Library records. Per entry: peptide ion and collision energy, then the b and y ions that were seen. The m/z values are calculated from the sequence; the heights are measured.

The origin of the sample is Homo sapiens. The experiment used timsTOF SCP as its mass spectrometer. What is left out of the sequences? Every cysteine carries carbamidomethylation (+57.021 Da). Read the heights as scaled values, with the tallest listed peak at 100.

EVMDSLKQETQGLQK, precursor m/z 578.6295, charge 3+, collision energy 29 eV
-----
    mz[275.171]=26 "y2"
    mz[337.695]=26 "y6++"
    mz[360.159]=24 "b3"
    mz[445.277]=100 "y4"
    mz[475.186]=40 "b4"
    mz[530.293]=57 "y9++"
    mz[573.336]=21 "y5"
    mz[630.351]=34 "y11++"
    mz[645.306]=32 "b11++"
    mz[674.383]=40 "y6"
    mz[687.865]=86 "y12++"
    mz[753.385]=56 "y13++"
    mz[802.919]=25 "y14++"
    mz[803.397]=26 "b7"
    mz[931.455]=38 "b8"
    mz[931.484]=10 "y8"
    mz[1059.579]=31 "y9"
-----

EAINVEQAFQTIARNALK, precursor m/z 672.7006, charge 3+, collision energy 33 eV
-----
    mz[314.171]=50 "b3"
    mz[428.214]=46 "b4"
    mz[507.806]=54 "y9++"
    mz[527.282]=61 "b5"
    mz[601.378]=40 "y5"
    mz[680.888]=58 "y12++"
    mz[745.410]=73 "y13++"
    mz[786.412]=100 "b14++"
    mz[794.944]=64 "y14++"
    mz[851.965]=60 "y15++"
    mz[886.547]=48 "y8"
    mz[1014.605]=59 "y9"
    mz[1232.711]=35 "y11"
    mz[1360.770]=48 "y12"
-----

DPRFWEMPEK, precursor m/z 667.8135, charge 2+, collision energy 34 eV
-----
    mz[276.155]=58 "y2"
    mz[373.208]=100 "y3"
    mz[504.249]=45 "y4"
    mz[516.257]=34 "b4"
    mz[702.336]=53 "b5"
    mz[819.371]=75 "y6"
    mz[831.378]=67 "b6"
    mz[962.419]=61 "b7"
-----